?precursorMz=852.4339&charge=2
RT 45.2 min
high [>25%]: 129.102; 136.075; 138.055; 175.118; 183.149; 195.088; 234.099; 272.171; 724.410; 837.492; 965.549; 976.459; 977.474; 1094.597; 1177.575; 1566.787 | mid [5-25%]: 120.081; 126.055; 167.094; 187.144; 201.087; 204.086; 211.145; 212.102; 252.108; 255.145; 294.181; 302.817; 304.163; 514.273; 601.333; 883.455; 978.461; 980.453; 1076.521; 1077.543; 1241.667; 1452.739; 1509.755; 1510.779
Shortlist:
1. HGGPNFEQLPINQPR 0.99
Mods: none | Elemental formula: C75H114N24O22 | Error: -0.4 ppm | Matched intensity: 59% | Backbone bonds with an ion: 11 of 14 | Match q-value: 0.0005 | Observed mass: 1702.853 Da | Order not shown by the fragments: P4-N5, P10-I11, N12-Q13
Peak labels: 175.118 y1, 272.171 y2, 514.273 y4, 724.410 y6, 837.492 y7, 965.549 y8, 1094.597 y9, 1241.667 y10, 1452.739 y12, 1509.755 y13, 1566.787 y14, 195.088 b2, 252.108 b3, 980.453 b9, 255.145 y2-NH3, 234.099 b3-H2O, 167.094 a2, 183.149 LP-CO internal, 211.145 LP internal, 212.102 PN internal, 120.081 Imm-F

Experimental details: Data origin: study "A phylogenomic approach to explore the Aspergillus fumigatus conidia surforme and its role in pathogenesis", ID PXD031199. Conditions of this sample: material: conidial surface peptides (trypsin shaving); medium: potato dextrose agar. Enzyme: trypsin. Data were collected on Q Exactive HF.